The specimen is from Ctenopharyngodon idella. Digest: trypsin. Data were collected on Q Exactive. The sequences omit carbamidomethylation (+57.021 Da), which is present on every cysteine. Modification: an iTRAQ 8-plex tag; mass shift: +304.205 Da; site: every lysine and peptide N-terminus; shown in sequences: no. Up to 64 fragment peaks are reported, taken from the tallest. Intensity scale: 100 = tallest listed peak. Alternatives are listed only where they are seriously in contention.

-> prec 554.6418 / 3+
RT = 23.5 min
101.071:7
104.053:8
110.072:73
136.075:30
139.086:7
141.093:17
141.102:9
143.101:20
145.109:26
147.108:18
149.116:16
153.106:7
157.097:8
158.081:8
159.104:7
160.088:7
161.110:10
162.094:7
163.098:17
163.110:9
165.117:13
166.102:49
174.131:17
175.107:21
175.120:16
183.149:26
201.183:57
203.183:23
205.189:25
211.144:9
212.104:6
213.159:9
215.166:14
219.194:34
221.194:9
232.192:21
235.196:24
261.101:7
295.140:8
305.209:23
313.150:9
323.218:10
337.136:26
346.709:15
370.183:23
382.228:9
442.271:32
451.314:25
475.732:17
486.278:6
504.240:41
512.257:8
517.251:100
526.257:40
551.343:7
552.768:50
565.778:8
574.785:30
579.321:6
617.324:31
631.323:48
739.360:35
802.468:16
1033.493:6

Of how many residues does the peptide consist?
12 residues in total.

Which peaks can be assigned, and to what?
y2 +VG at 175.107 | b1 +H at 442.271 | b3 +HC at 739.360 | b3++ at 370.183 | b5++ +PN at 475.732 | b6++ +T at 526.257 | b7++ +P at 574.785 | b8++ +I at 631.323 | y2-H2O at 157.097 | b6-H2O at 1033.493 | b6-H2O++ at 517.251 | b7-H2O++ at 565.778 | internal PNT-H2O at 295.140 | internal PNT at 313.150 | immonium H at 110.072

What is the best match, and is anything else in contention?
HHCPNTPIILVG 99%

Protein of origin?
small monomeric GTPase (A0A0K0YD76), residues 103 to 114.

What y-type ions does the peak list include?
y2.

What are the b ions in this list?
b1, b3, b5, b6, b7 and b8.